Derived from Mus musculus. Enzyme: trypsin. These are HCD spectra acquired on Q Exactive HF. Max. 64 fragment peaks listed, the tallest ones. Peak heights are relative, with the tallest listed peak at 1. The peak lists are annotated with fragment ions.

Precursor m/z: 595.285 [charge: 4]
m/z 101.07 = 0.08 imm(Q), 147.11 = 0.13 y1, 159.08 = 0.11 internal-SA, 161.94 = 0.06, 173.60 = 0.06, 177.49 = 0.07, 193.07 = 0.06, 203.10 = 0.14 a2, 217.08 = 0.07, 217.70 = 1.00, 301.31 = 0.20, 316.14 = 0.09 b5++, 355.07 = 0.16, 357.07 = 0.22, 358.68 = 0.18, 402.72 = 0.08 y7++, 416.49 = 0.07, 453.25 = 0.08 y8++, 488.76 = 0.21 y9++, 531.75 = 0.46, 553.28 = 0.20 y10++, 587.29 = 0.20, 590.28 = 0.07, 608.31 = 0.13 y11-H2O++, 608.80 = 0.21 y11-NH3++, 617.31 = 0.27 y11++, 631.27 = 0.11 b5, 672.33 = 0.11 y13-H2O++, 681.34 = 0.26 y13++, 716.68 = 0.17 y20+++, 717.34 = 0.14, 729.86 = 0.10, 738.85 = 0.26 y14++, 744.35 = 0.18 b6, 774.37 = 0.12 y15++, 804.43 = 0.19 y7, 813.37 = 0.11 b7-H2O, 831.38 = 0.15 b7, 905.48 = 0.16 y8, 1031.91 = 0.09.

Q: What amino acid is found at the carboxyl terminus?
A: That is lysine (K).

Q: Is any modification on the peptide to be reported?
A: The answer is no.

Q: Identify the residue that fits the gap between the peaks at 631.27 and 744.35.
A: The gap equals 113.08 and corresponds to leucine or isoleucine (L/I), which has a residue mass of 113.08.

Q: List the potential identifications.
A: TEDRELSADGAQEATGTQRQSK 99%

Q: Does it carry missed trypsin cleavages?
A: 2 left uncut: after R4 and R19.

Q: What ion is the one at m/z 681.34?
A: The peak at m/z 681.34 is y13++: the last 13 residues (GAQEATGTQRQSK), charge 2+.

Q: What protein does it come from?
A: Ubiquitin carboxyl-terminal hydrolase 8 (Usp8, Q80U87), residues 529 to 550.